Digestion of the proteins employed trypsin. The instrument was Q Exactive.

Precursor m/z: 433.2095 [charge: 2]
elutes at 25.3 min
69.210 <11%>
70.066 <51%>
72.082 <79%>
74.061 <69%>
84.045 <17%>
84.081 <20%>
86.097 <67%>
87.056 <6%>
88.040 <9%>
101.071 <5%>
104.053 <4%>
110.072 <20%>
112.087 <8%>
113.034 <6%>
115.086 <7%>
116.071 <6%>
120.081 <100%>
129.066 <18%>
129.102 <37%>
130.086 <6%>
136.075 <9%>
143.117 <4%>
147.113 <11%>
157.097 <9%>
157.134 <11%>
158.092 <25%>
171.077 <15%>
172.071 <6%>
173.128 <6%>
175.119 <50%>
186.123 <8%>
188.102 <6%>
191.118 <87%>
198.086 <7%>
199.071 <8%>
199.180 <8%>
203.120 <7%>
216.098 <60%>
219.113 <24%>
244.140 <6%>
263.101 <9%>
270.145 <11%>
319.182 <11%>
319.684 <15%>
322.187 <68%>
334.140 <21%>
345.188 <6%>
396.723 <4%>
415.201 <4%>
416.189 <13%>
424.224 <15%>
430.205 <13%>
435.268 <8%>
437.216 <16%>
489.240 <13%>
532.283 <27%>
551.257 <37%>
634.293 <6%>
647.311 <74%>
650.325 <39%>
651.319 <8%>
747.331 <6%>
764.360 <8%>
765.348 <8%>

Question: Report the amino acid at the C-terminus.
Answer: Arginine (R)

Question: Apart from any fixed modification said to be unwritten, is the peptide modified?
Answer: No, there is none to report.

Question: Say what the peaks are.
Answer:
y1	175.12
y2	322.19
y3	437.22
y4	551.26
y5	650.33
b2	216.10
y1-NH3	158.09
b2-H2O	198.09
b2-NH3	199.07
a1	74.06
a2	188.10
DF internal	263.10
imm V	72.08
imm N	87.06
imm D	88.04
imm R-NH3	112.09
imm F	120.08

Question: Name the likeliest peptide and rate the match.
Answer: TNVNDFR, probability 99%

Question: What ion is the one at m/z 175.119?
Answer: m/z 175.119 is due to y1, that is, the last residue (R), charge 1+.